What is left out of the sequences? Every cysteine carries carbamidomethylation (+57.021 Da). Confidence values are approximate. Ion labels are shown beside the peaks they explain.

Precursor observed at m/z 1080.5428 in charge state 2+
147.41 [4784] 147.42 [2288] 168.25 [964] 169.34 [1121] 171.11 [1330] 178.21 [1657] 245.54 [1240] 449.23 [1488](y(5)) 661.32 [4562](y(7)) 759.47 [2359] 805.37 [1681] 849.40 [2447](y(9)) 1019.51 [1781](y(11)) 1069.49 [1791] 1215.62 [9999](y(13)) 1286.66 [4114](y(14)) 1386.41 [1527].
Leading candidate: TSSGASGAAALAPVAVSTPDSGSAK - 90%
Molecular formula: C89H150N26O36
Calculated monoisotopic mass: 2159.0706 Da
Precursor mass error: +0.2 ppm
Matched intensity: 54%
Bond coverage: 6 of 24
Source protein: Rho guanine nucleotide exchange factor 10 (LOC113498649, A0A7E5W1P5)
Precursor neutral mass: 2159.071 Da
Residues the ladder does not order: T1-L11, P13-V14, A15-V16, S17-T18, P19-D20, S21-K25

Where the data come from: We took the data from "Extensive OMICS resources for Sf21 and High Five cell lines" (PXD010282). Organisms in this study: Spodoptera frugiperda and Trichoplusia ni. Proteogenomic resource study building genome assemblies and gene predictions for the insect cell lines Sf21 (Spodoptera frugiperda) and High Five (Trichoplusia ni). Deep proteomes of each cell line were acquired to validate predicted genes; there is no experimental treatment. Conditions of this sample: strain: High Five; material: cells; extract: tryptic peptides, high pH reversed-phase prefractionated; method: MaxQuant Andromeda peak list, HCD FTMS. The sample was digested using trypsin. Where isotope peaks gave a fragment's charge, it was converted to its singly charged m/z.